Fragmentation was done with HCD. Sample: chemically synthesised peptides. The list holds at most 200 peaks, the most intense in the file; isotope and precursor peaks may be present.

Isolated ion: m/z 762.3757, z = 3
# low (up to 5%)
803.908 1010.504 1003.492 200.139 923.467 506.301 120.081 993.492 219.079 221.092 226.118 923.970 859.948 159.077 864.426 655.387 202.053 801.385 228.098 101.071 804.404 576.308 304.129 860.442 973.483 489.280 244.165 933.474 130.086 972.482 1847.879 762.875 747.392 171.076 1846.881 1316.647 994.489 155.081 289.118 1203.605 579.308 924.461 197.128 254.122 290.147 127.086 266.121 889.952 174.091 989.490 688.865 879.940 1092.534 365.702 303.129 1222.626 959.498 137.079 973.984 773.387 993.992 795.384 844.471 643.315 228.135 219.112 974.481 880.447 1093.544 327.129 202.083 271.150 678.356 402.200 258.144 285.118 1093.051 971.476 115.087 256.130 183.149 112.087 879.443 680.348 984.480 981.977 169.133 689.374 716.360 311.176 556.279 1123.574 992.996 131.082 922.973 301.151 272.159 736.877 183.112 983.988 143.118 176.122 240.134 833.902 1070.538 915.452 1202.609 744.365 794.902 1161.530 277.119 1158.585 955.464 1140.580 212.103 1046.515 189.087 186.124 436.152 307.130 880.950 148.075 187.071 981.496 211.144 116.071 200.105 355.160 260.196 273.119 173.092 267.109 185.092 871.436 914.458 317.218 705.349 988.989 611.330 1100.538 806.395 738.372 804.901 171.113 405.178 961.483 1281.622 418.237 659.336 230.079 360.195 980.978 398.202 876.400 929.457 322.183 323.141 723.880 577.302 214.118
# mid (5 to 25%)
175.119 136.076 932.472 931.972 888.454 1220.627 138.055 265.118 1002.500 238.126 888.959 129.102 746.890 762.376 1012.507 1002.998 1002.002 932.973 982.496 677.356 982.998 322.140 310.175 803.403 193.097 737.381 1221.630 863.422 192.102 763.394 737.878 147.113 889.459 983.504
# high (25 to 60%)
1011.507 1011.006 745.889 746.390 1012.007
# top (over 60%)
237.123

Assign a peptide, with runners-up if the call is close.
TYGTSGLDNRPLFGETSAKDR
ID confidence: 99%

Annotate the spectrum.
237.123 a2
1011.507 y19++ isotope
1011.006 y19++
745.889 y13++
746.390 y13++ isotope
1012.007 y19++ 2nd isotope
175.119 y1
136.076 imm Y
932.472 y17++ isotope
931.972 y17++
888.454 y16++
1220.627 y11
265.118 b2
1002.500 y19-NH3++
238.126 a2 isotope
888.959 y16++ isotope
746.890 y13++ 2nd isotope
762.376 precursor+++
1012.507 y19++ 3rd isotope
1002.998 y19-NH3++ isotope
1002.002 y19-H2O++
932.973 y17++ 2nd isotope
982.496 y18++
677.356 y6
982.998 y18++ isotope
322.140 b3
803.403 y14++
193.097 internal-YG-CO
737.381 y13-NH3++
1221.630 y11 isotope
863.422 y8
737.878 y13-NH3++ isotope
889.459 y16++ 2nd isotope
983.504 y18++ 2nd isotope
803.908 y14++ isotope
1003.492 y19-NH3++ 2nd isotope
200.139 internal-AK
923.467 y17-NH3++
120.081 imm F
221.092 internal-YG
923.970 y17-NH3++ isotope
859.948 y15++
159.077 internal-GT
864.426 y8 isotope
804.404 y14++ 2nd isotope
576.308 y5
304.129 b3-H2O
860.442 y15++ isotope
973.483 y18-H2O++
489.280 y4
933.474 y17++ 3rd isotope
747.392 y13++ 3rd isotope
171.076 internal-TS-H2O
1203.605 y11-NH3
290.147 y2
266.121 b2 isotope
989.490 b19-H2O++
688.865 y12++
879.940 y16-NH3++
1092.534 y20++
303.129 internal-GTSG
1222.626 y11 2nd isotope
137.079 imm Y isotope
973.984 y18-H2O++ isotope
974.481 y18-H2O++ 2nd isotope
880.447 y16-NH3++ isotope
202.083 internal-DN-CO
271.150 internal-NR
678.356 y6 isotope
402.200 internal-SAKD
258.144 internal-SGL
183.149 internal-PL-CO
112.087 imm R-NH3
879.443 y16-H2O++
680.348 y12-NH3++
1123.574 y10
131.082 internal-GT-CO
922.973 y17-H2O++
736.877 y13-H2O++
143.118 internal-GL-CO
176.122 y1 isotope
240.134 internal-SGL-H2O
1202.609 y11-H2O
189.087 internal-TS
880.950 y16-NH3++ 2nd isotope
187.071 internal-GE
211.144 internal-PL
273.119 y2-NH3
806.395 y7
804.901 y14++ 3rd isotope
171.113 internal-GL
405.178 b4-H2O
418.237 y3
230.079 internal-DN
323.141 b3 isotope

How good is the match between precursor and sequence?
Computed m/z 762.3767, giving -1.4 ppm error.

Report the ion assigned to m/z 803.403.
Peak m/z 803.403 -> y14++: the last 14 residues (DNRPLFGETSAKDR), charge 2+.

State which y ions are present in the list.
y1, y2, y3, y4, y5, y6, y7, y8, y10, y11, y12, y13, y14, y15, y16, y17, y18, y19 and y20.

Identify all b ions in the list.
b2 and b3.